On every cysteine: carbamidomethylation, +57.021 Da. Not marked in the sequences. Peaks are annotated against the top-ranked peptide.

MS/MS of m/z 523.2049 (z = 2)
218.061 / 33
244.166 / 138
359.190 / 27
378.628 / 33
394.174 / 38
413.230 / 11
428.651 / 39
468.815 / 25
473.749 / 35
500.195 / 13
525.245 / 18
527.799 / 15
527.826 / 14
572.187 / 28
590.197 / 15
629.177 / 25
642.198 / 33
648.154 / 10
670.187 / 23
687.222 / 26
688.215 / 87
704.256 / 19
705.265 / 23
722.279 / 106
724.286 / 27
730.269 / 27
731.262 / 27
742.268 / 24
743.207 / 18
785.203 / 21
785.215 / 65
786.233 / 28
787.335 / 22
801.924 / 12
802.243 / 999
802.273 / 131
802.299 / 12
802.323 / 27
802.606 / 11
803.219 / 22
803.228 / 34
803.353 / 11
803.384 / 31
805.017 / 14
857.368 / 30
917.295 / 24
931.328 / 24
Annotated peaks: y2 at 244.166, y3 at 359.190, b4 at 572.187, b5-NH3 at 670.187, b5 at 687.222, b6-NH3 at 785.215, b6 at 802.243
Matches: {"RGDY(ph)DDPK": 0.90}
Mods: phosphorylation on Y4 | Monoisotopic mass: 1044.3914 Da | Mass error: +3.7 ppm | Share of listed intensity explained: 53% | Bond coverage: 3 of 7 | Protein's organism: Homo sapiens

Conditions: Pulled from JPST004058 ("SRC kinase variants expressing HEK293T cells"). Organism: Homo sapiens. Sample details: strain: HEK293T; material: cell lysate; extract: TiO2 phosphopeptide enrichment. Proteins were proteolysed with trypsin.